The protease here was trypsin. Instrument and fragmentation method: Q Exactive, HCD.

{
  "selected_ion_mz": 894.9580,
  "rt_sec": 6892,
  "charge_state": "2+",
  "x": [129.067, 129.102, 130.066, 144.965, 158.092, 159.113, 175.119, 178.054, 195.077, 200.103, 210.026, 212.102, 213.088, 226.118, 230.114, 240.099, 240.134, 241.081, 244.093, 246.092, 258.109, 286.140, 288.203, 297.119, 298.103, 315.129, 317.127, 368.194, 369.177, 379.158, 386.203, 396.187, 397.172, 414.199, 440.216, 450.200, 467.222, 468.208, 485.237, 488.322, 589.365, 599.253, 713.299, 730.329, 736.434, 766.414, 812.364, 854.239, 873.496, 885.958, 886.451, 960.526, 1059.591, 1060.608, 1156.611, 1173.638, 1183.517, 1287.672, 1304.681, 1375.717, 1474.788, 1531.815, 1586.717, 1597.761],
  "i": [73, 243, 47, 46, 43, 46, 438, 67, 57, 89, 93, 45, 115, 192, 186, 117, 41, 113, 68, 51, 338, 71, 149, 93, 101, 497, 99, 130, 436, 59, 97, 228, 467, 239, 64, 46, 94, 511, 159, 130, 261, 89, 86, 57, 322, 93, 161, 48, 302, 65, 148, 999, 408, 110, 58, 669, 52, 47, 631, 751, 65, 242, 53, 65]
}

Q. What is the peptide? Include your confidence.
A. {"QEGVAMNVSHFTSILR": "secure, 99%"}

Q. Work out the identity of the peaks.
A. {"y1-NH3": 158.09, "y1": 175.12, "a2": 230.11, "b2-H2O": 240.10, "b2-NH3": 241.08, "int. MN": 246.09, "b2": 258.11, "int. EGV": 286.14, "y2": 288.20, "b3-H2O": 297.12, "b3-NH3": 298.10, "b3": 315.13, "int. AMN": 317.13, "a4": 386.20, "b4-H2O": 396.19, "b4-NH3": 397.17, "b4": 414.20, "b5-H2O": 467.22, "b5-NH3": 468.21, "b5": 485.24, "y4": 488.32, "y5": 589.37, "b6-NH3": 599.25, "b7-NH3": 713.30, "y6": 736.43, "y14^2": 766.41, "b8-NH3": 812.36, "y7": 873.50, "precursor-H2O^2": 885.96, "precursor-NH3^2": 886.45, "y8": 960.53, "y9": 1059.59, "y10-NH3": 1156.61, "y10": 1173.64, "b11-NH3": 1183.52, "y11": 1304.68, "y12": 1375.72, "y13": 1474.79, "y14": 1531.82, "b15-NH3": 1597.76}

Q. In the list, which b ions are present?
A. b2, b3, b4 and b5.

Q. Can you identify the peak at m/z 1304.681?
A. The peak at m/z 1304.681 comes from y11, that is, the last 11 residues (MNVSHFTSILR), charge 1+.

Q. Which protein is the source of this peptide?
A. Pentacotripeptide-repeat region of PRORP domain-containing protein (LtaPh_2423600, A0A640KJ81, Leishmania tarentolae), residues 228 to 243.

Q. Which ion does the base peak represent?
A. m/z 960.526: y8, the last 8 residues (SHFTSILR), charge 1+.